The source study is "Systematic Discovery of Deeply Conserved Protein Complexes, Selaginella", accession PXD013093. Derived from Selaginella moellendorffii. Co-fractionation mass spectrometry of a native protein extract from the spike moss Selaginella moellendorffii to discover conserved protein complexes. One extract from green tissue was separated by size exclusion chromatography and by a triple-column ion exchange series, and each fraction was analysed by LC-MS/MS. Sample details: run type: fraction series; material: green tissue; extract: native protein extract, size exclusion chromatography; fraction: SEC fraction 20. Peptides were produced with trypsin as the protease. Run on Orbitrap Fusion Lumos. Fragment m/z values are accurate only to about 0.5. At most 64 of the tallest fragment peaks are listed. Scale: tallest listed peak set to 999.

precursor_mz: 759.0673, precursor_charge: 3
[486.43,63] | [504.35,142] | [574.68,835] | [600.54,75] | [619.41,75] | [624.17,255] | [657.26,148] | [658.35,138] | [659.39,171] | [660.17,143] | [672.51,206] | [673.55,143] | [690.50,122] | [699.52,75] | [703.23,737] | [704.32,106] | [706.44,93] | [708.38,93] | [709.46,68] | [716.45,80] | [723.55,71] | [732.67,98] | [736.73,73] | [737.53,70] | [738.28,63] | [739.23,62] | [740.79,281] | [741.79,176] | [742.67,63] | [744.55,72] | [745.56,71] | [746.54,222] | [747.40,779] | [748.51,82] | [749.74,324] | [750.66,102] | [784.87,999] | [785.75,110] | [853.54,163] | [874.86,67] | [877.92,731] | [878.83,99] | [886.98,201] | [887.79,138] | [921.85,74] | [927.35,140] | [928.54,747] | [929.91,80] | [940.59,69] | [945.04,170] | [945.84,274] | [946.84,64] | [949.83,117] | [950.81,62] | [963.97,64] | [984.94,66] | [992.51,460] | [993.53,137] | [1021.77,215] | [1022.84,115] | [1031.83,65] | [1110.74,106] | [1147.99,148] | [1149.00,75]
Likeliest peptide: EYGATWYSAVPTVHQILLAR
Confidence: 90%
Modifications: none | Molecular formula: C106H159N27O29 | Share of listed intensity explained: 35% | Bonds covered: 7 of 19 | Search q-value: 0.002 | Neutral mass: 2274.180 Da | Stretches of unproven order: E1-Y2, G3-T5, P11-R20
What each peak is: 574.68: y10++, 624.17: y11++, 659.39: y12++, 703.23: y13++, 708.38: b6, 784.87: y14++, 877.92: y15++, 992.51: y18++